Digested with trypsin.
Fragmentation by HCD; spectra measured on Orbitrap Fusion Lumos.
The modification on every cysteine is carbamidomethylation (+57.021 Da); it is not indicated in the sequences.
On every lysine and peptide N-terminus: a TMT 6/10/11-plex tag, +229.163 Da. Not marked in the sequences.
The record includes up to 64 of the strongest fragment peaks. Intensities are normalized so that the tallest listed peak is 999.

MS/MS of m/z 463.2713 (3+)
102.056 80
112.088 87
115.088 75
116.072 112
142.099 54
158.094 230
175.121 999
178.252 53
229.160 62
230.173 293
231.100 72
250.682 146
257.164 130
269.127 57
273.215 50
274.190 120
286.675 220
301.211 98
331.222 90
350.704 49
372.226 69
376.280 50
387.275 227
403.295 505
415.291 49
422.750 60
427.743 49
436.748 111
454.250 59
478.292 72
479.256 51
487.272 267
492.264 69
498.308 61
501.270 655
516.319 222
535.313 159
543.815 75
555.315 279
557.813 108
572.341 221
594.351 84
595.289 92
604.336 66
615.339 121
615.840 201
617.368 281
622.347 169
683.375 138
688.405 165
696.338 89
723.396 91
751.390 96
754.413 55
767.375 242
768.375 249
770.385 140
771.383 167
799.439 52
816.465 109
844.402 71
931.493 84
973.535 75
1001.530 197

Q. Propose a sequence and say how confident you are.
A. ARDQATEIVR (0.99)

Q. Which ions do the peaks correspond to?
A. 175.121: y1+, 501.270: b7++, 230.173: tag ion, 617.368: y5+, 555.315: b3-NH3+, 158.094: y1-NH3+, 387.275: y3+, 516.319: y4+, 572.341: b3+, 286.675: b3++, 1001.530: b7+, 688.405: y6+, 683.375: b4-NH3+, 257.164: y2-NH3+, 274.190: y2+, 436.748: b6++, 816.465: y7+, 557.813: b8++, 301.211: b1+, 112.088: imm R-NH3, 931.493: y8+, 102.056: imm E, 973.535: a7+, 231.100: internal-TE, 492.264: b7-H2O++, 229.160: b2++, 498.308: y4-H2O+, 754.413: b5-NH3+, 799.439: y7-NH3+, 273.215: a1+, 350.704: b4++, 427.743: b6-H2O++

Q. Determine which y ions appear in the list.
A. y1, y2, y3, y4, y5, y6, y7 and y8.

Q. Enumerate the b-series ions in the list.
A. b1, b2, b3, b4, b6, b7 and b8.